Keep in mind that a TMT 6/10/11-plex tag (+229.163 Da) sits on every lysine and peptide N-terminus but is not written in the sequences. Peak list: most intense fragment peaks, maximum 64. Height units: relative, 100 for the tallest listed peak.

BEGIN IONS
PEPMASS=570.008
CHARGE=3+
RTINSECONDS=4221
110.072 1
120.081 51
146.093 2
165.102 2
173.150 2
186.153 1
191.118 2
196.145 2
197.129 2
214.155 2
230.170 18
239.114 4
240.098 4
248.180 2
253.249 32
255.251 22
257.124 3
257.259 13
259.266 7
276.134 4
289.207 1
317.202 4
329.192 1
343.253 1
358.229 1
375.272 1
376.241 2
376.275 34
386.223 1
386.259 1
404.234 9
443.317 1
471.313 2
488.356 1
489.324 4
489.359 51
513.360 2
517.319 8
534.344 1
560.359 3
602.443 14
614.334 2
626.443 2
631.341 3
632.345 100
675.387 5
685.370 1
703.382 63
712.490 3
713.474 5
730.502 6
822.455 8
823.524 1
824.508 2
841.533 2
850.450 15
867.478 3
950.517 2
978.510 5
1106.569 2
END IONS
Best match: SSLDAFQQILK
Conf.: 99%
PTMs: only the fixed ones
Formula: C72[13C]8H132N16[15N]2O22
Calculated monoisotopic mass: 1706.9973 Da
Share of listed intensity explained: 77%
Bonds covered: 10 of 10
Protein match: ADP/ATP translocase (KIW84_055775, A0A9D5AIV8)
Neutral mass: 1707.002 Da
Annotation: 376.275 = y1 | 489.359 = y2 | 602.443 = y3 | 730.502 = y4 | 317.202 = b1 | 404.234 = b2 | 517.319 = b3 | 632.345 = b4 | 703.382 = b5 | 850.450 = b6 | 978.510 = b7 | 1106.569 = b8 | 712.490 = y4-18 | 713.474 = y4-17 | 841.533 = y5-17 | 386.223 = b2-18 | 614.334 = b4-18 | 685.370 = b5-18 | 289.207 = a1 | 376.241 = a2 | 489.324 = a3 | 675.387 = a5 | 822.455 = a6 | 950.517 = a7 | 257.124 = int QQ | 276.134 = int FQ | 120.081 = imm. F | 230.170 = tag ion

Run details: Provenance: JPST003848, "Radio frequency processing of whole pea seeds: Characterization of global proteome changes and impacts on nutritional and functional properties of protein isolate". The sample was prepared from Lathyrus oleraceus subsp. oleraceus. Recorded for this sample: material: seed protein isolate. The peptides result from digestion with trypsin. MS instrument: Q Exactive.